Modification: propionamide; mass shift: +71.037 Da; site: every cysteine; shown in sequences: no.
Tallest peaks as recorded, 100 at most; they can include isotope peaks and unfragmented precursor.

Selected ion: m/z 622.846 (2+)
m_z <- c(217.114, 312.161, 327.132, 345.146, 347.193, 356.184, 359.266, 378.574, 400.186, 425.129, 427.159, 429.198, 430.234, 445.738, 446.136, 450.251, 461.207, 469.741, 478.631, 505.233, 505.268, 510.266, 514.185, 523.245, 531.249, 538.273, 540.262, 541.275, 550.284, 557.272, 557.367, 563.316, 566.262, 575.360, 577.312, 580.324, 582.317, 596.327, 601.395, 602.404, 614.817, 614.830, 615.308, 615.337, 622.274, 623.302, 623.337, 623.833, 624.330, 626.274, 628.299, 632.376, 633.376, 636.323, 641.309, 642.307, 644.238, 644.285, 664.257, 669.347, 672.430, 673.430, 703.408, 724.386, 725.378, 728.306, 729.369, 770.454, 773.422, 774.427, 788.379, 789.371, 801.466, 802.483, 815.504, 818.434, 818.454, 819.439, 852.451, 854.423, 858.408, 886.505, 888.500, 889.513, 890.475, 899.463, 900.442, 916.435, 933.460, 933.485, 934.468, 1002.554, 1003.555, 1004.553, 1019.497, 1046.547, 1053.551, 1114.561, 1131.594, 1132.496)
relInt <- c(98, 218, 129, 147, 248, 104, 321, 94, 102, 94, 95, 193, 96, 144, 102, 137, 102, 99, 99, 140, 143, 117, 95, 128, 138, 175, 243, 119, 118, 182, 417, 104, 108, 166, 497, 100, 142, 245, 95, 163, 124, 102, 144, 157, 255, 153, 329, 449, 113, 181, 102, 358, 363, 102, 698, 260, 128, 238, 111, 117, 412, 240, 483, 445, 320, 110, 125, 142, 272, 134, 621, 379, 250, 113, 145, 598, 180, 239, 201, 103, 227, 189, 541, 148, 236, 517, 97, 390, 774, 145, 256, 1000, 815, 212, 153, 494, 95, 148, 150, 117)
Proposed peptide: LENSEALELVK, confident, 99%
Mods: none
Matched intensity: 20%
Cleavages seen: 7 of 10
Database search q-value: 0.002
Source protein: Gamma-enolase (ENO2, P09104)
Species: Homo sapiens
Termini: one end was not made by the enzyme
Order not shown by the fragments: L7-E8, L9-K11
Fragment ions:
ion	m/z
y3 +LVK	359.266
y5 +LE	601.395
y6 +A	672.430
y7 +E	801.466
y8 +S	888.500
y9 +N	1002.554
y10 +E	1131.594
b6	644.285
y10-NH3	1114.561
b6-H2O	626.274
y6 13C	673.430
y9 13C	1003.555
y9 13C2	1004.553

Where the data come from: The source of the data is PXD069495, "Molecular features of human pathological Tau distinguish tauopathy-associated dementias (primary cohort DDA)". Species: Homo sapiens. Sample details: material: cerebral cortex; clinical group: Alzheimer disease; extract: sarkosyl-insoluble fraction. The protease here was trypsin. Recorded on timsTOF Pro.